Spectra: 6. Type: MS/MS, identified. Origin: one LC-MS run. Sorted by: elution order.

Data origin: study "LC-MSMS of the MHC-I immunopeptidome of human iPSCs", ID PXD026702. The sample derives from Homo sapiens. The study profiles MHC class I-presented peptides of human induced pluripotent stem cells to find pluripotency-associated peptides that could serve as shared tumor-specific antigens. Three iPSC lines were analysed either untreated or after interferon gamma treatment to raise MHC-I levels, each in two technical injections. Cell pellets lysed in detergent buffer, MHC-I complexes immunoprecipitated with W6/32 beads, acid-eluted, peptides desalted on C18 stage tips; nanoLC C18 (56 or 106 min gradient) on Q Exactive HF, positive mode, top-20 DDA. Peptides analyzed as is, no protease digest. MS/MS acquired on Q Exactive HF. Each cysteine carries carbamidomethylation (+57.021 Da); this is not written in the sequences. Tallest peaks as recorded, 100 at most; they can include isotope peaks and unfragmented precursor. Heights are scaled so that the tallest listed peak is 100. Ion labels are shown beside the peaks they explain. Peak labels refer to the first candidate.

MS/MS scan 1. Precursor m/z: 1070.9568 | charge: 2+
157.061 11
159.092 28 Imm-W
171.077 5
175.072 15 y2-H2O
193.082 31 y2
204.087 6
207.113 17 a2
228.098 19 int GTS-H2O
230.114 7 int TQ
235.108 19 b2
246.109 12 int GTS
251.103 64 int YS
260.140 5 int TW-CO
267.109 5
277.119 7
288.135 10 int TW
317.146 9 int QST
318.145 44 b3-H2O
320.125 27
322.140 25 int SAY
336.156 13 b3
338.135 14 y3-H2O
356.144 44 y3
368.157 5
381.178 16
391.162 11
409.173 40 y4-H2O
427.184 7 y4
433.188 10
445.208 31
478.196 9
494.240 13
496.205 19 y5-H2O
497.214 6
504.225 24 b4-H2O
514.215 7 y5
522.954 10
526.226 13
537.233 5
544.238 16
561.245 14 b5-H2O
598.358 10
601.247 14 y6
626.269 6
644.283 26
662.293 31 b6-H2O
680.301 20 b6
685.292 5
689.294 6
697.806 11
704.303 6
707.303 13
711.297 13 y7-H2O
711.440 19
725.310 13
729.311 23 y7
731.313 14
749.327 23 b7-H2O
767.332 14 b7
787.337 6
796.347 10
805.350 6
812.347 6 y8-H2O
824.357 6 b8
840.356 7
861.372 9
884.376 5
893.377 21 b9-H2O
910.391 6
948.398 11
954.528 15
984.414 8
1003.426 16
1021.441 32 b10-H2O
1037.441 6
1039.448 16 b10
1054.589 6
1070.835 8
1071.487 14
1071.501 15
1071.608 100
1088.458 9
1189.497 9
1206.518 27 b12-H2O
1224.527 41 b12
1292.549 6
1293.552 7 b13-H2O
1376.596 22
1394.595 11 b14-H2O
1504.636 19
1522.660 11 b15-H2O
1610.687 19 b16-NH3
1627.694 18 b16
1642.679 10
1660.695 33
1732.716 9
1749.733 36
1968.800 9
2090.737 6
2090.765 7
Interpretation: FSTWGTSGSQGQSTQSSAYSS (0.99)
Calculated mass: 2139.8981 Da
Matched intensity: 53%
Backbone bonds with an ion: 13 of 20
Protein's organism: Homo sapiens
Residues the ladder does not order: F1-S2, W4-T6, S9-Q10, G11-Q12, S13-T14

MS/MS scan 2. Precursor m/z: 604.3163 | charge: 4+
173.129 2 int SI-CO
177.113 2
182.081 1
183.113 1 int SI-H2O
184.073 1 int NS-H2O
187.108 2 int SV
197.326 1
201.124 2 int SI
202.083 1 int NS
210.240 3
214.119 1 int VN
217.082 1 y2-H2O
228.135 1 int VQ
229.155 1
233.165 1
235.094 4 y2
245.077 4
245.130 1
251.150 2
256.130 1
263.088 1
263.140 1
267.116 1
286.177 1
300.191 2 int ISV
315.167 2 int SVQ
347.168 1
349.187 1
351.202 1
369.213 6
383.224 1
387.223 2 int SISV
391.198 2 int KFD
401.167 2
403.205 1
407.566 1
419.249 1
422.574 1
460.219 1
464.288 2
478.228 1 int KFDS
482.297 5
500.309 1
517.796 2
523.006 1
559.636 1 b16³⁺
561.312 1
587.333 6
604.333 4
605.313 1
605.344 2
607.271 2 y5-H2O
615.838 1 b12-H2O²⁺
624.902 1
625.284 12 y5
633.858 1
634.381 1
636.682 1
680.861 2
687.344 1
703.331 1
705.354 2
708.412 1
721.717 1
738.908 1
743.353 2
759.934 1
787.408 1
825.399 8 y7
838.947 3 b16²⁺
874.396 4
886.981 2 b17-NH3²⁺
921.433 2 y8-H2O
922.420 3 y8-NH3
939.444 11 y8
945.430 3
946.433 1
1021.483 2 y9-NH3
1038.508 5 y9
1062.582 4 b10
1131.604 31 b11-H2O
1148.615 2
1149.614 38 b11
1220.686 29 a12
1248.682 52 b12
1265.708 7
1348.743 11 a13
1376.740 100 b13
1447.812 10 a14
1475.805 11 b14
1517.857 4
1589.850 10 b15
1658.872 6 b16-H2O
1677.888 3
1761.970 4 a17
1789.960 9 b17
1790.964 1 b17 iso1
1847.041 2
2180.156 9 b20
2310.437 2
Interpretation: KRGSYRGGSISVQVNSIKFDSE (0.90)
Calculated mass: 2413.2350 Da
Matched intensity: 78%
Backbone bonds with an ion: 9 of 21
Protein's organism: Homo sapiens
Residues the ladder does not order: K1-I10, K18-D20, S21-E22

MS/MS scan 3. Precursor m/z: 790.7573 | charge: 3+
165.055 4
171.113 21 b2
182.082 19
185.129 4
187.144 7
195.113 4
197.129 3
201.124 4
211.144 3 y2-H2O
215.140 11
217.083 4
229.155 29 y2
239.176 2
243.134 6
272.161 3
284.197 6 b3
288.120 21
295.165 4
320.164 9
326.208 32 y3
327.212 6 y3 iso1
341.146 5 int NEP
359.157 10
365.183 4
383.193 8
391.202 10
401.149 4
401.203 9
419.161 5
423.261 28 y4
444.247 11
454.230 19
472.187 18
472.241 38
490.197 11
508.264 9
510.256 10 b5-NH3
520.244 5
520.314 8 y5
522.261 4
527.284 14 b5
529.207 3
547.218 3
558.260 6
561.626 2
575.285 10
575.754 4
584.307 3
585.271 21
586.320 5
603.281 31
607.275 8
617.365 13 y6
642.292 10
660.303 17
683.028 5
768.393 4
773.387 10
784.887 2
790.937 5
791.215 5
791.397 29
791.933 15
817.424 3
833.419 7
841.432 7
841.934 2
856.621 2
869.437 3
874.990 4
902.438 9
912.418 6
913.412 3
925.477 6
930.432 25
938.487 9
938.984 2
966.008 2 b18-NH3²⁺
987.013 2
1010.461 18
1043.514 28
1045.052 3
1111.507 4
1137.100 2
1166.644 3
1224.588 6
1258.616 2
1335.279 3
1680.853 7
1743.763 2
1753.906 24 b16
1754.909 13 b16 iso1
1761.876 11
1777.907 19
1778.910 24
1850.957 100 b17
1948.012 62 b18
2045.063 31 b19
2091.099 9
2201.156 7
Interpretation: VALENLNLKESNKGNEPPPPPL (0.90)
Calculated mass: 2369.2591 Da
Matched intensity: 36%
Backbone bonds with an ion: 8 of 21
Protein's organism: Homo sapiens
Residues the ladder does not order: V1-A2, E4-N5, L6-E16, P21-L22

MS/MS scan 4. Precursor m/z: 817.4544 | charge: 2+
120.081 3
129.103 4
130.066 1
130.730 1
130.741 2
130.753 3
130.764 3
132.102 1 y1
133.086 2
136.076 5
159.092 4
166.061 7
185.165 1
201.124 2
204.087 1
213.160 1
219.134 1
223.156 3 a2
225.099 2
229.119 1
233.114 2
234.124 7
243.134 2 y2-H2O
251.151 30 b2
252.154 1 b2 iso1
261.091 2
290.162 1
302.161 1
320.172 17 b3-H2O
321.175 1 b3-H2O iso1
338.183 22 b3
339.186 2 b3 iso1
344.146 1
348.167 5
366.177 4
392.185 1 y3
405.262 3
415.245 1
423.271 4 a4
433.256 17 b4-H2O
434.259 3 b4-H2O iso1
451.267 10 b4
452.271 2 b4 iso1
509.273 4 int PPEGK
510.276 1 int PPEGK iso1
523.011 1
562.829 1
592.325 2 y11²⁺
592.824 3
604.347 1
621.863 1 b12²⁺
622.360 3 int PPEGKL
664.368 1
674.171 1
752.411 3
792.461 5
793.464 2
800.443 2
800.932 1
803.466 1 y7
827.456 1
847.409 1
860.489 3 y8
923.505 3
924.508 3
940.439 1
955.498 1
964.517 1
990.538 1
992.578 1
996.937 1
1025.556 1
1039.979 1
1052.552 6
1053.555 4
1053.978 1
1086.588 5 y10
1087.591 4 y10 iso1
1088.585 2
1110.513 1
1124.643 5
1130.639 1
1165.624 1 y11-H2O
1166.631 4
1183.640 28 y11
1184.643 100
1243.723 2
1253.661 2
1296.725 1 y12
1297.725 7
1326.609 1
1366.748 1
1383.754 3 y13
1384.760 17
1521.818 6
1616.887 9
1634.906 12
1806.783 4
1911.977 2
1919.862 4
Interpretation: IHSLPPEGKLGIMEL (0.90)
Calculated mass: 1632.8909 Da
Matched intensity: 36%
Backbone bonds with an ion: 8 of 14
Protein's organism: Homo sapiens
Residues the ladder does not order: I1-H2, P6-E7, K9-I12, M13-E14

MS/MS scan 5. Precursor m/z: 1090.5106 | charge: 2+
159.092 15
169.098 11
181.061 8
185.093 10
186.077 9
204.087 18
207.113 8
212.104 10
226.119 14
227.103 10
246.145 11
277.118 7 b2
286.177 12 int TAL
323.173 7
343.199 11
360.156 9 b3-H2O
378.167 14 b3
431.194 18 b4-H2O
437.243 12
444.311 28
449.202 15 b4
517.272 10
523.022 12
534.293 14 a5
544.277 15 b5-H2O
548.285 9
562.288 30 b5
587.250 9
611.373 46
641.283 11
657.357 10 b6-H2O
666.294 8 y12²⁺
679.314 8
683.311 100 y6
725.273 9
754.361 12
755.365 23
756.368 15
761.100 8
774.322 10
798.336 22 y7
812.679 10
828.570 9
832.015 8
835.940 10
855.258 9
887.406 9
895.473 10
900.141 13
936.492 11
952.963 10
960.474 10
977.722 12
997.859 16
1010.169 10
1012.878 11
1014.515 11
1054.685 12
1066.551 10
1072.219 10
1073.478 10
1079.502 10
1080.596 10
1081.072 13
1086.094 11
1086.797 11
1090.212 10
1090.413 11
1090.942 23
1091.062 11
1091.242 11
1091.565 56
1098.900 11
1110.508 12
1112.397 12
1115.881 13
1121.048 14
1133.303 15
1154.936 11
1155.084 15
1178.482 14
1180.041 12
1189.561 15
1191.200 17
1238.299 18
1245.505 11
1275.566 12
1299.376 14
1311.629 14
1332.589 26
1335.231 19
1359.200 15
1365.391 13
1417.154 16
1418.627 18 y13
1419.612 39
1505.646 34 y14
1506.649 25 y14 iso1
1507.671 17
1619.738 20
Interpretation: FETALLSSGFSLEDPQTHSN (0.90)
Calculated mass: 2179.0069 Da
Matched intensity: 23%
Backbone bonds with an ion: 9 of 19
Residues the ladder does not order: F1-E2, G9-E13, P15-N20

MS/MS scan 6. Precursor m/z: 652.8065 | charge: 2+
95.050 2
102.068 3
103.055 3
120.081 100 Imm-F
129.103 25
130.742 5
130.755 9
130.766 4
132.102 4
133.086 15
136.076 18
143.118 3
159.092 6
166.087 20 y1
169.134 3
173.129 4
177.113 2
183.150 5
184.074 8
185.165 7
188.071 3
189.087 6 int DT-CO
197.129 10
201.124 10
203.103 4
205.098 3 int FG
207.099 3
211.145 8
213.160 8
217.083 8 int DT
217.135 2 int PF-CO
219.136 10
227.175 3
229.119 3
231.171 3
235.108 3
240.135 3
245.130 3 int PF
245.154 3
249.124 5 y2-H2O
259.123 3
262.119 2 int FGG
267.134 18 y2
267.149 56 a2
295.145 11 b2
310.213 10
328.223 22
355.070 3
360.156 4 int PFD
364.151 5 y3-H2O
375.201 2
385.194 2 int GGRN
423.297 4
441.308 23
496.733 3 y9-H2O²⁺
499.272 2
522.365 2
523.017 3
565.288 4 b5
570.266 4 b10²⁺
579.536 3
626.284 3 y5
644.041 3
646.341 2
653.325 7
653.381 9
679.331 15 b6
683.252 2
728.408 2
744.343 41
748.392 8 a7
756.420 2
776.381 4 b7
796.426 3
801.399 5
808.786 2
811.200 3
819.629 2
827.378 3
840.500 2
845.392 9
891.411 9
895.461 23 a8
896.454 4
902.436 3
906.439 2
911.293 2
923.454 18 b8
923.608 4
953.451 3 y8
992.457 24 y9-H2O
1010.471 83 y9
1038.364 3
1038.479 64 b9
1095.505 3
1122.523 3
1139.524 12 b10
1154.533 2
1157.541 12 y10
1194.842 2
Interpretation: FFGGRNPFDTF (0.99)
Calculated mass: 1303.5986 Da
Matched intensity: 56%
Backbone bonds with an ion: 9 of 10
Protein's organism: Homo sapiens
Residues the ladder does not order: G4-R5